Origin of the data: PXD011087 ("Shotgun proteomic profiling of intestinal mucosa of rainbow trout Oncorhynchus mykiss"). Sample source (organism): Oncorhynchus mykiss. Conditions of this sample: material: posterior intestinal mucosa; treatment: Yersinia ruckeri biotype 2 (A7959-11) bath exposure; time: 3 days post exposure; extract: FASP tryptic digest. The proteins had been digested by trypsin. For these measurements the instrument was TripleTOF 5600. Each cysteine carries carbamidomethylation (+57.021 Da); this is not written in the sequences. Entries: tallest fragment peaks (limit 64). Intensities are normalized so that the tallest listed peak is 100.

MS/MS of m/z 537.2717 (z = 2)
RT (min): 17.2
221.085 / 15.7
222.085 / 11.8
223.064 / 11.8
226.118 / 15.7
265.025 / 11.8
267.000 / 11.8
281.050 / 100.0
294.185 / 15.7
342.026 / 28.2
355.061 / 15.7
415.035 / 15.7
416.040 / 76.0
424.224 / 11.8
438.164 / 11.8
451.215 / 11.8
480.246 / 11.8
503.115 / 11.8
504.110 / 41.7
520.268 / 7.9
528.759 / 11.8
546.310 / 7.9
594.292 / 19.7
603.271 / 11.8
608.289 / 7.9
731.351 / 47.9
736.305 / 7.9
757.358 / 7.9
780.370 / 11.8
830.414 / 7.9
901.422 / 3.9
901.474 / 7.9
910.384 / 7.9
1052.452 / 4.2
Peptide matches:
#1 ATAVHNGEFK (confidence 0.90)
Modified residues: none
Elemental formula: C47H72N14O15
Monoisotopic mass: 1072.5302 Da
Precursor error: -1.2 ppm
Share of listed intensity explained: 24%
Precursor neutral mass: 1072.529 Da
Residues whose order the peaks leave open: A1-A3, H5-N6, G7-E8, F9-K10
Fragment annotation: b3-H2O = 226.118, y2 = 294.185, y4 = 480.246, parent-NH3^2 = 528.759, b6 = 594.292, y6 = 731.351, b8 = 780.370, y7 = 830.414